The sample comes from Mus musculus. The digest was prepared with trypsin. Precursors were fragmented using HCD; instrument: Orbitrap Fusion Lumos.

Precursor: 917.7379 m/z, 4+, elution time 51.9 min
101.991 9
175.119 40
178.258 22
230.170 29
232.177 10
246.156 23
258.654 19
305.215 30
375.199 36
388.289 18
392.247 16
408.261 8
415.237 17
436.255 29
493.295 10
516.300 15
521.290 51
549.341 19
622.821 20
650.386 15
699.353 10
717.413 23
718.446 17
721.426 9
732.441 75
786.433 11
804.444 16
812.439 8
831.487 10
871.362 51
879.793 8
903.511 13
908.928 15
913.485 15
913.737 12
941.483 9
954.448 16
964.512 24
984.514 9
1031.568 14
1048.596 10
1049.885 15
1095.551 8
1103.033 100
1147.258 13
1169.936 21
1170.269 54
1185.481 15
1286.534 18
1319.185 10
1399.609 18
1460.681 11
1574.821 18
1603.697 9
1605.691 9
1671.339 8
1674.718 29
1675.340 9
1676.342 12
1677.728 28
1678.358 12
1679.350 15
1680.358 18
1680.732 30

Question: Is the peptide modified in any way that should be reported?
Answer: Yes: a TMTpro tag on the N-terminus, a TMTpro tag on K8 and carbamidomethylation on C15.

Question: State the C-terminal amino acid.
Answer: R, arginine.

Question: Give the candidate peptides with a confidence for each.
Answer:
#1 [TMTpro]-SEPVSVQK[TMTpro]PTVTSVC[Carbamidomethyl]SESAQELAEGQRR (confidence 99%)

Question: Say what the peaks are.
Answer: 175.119 y1, 516.300 y4, 258.654 y4++, 415.237 y7++, 622.821 y11++, 954.448 y17++, 1103.033 y20++, 1319.185 y21++, 879.793 y21+++, 984.514 y24+++, 1049.885 y26+++, 392.247 b1, 521.290 b2, 717.413 b4, 804.444 b5, 903.511 b6, 1031.568 b7, 732.441 b8++, 831.487 b10++, 699.353 y6-NH3, 812.439 y7-NH3, 941.483 y8-NH3, 786.433 b5-H2O, 493.295 a2, 913.485 precursor-NH3++++, 305.215 intact tag, 913.737 precursor-NH3++++ isotope
Another precursor seems to contribute: [TMTpro]-MLTAQDMSYDEAR [z=2] - 246.156 y2, 375.199 y3, 549.341 b2, 650.386 b3, 721.426 b4, 871.362 y7, 964.512 b6, 1095.551 b7, 1185.481 y10, 1286.534 y11, 1399.609 y12, 1460.681 b10